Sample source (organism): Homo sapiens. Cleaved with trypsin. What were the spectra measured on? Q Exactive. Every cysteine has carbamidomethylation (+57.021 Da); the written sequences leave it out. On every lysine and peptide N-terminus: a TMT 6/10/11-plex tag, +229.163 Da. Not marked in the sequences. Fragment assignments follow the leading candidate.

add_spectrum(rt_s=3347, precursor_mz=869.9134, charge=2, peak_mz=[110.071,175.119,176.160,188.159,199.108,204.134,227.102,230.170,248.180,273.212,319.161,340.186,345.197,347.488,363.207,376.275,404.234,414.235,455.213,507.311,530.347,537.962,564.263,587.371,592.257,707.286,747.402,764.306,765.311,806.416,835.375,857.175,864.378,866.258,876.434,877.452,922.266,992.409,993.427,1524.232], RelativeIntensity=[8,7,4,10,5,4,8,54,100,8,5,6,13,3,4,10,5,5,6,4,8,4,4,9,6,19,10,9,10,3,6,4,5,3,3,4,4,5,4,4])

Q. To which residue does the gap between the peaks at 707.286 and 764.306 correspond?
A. Delta = 57.020; match: glycine (G) (residue mass 57.021).

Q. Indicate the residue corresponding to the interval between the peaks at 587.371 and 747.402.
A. For a gap of 160.031, the match is cysteine (C) with carbamidomethylation, with residue mass 160.031.

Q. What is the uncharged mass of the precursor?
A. 1737.812 Da, i.e. (m/z − 1.00728) × 2.

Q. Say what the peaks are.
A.
y1 +K	376.275
y3 +PG	530.347
y4 +G	587.371
y5 +C	747.402
y6 +E	876.434
b1 +D	345.197
b3 +SC	592.257
b4 +D	707.286
b5 +G	764.306
b7 +VE	992.409
a2	404.234
a3	564.263
whole tag	230.170

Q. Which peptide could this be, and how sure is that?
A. DSCDGVECGPGK
ID confidence: 99%

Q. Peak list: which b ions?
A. b1, b3, b4, b5 and b7.